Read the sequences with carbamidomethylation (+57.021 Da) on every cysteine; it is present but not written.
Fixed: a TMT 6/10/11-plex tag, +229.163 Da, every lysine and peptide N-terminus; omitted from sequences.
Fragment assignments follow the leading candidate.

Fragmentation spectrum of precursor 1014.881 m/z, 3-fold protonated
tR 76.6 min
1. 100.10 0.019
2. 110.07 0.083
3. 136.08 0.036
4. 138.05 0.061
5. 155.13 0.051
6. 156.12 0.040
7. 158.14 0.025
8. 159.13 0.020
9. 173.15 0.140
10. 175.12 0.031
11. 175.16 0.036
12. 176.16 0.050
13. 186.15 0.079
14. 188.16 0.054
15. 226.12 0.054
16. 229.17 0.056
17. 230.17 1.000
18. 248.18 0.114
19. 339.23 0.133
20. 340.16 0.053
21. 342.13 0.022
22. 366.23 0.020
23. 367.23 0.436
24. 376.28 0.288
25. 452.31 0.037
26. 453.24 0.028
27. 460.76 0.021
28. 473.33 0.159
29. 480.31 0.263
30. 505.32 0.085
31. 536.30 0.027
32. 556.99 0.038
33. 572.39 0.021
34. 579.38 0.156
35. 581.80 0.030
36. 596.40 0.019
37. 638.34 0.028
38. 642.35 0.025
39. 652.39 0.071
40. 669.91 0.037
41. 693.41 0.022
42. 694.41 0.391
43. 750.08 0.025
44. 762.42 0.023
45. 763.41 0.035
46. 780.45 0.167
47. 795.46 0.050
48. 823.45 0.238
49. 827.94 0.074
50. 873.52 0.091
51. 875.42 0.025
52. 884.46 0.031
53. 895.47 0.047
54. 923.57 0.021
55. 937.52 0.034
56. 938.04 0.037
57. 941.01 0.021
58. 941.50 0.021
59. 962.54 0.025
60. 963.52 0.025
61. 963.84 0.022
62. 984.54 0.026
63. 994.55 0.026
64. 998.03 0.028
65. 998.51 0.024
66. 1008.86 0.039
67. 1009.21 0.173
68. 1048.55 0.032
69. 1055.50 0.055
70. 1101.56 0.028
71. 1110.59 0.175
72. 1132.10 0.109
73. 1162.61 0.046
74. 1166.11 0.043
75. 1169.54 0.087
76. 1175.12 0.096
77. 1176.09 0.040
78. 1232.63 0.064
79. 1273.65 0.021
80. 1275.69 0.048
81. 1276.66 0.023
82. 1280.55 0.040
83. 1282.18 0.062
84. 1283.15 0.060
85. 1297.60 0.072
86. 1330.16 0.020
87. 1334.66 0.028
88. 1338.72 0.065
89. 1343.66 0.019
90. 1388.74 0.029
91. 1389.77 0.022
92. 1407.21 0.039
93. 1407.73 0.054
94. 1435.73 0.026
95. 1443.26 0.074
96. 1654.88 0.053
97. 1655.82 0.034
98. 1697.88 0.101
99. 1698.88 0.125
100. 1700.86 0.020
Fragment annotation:
ion	m/z
immonium H	110.07
internal PQ	226.12
intact tag	230.17
a1	339.23
internal PQN	340.16
internal DEP	342.13
b1	367.23
y1	376.28
a2	452.31
internal PQNL	453.24
b6^2	460.76
b2	480.31
y2	505.32
b3	579.38
b8^2	581.80
b9^2	638.34
y3	652.39
b4	694.41
y4-18	762.42
y4-17	763.41
y4	780.45
a5	795.46
b5	823.45
y9^2	827.94
b11^2	873.52
y10^2	884.46
y5	895.47
y11^2	941.01
b13^2	994.55
y12^2	998.03
precursor-18^3	1008.86
precursor-17^3	1009.21
b7	1048.55
y6	1055.50
y14^2	1110.59
b15^2	1132.10
b8	1162.61
y15-18^2	1166.11
y7	1169.54
y15^2	1175.12
y16^2	1232.63
y17-17^2	1273.65
b9	1275.69
y17^2	1282.18
y8	1297.60
y18^2	1338.72
y9	1654.88
Suggested sequence: HLVDEPQNLIKQNCDQFEK
Confidence in the match: almost certain
Alternative assignments: none found
Mods: only the fixed ones | Formula: C125[13C]12H219N32[15N]3O40S | Share of listed intensity explained: 70% | Bonds covered: 18 of 18 | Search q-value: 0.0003 | Organism: Bos taurus | Residues whose order the peaks leave open: none

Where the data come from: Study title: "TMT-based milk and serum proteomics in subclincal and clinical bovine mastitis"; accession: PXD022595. Species: Bos taurus. BCA protein assay; 35 µg protein reduced (DTT), alkylated (IAA), acetone-precipitated, trypsin-digested; TMT sixplex labelling with pooled internal standard; DDA LC-MS/MS on Q Exactive. Recorded for this sample: material: serum. Proteolysis was carried out with trypsin. The measurements were made on Q Exactive.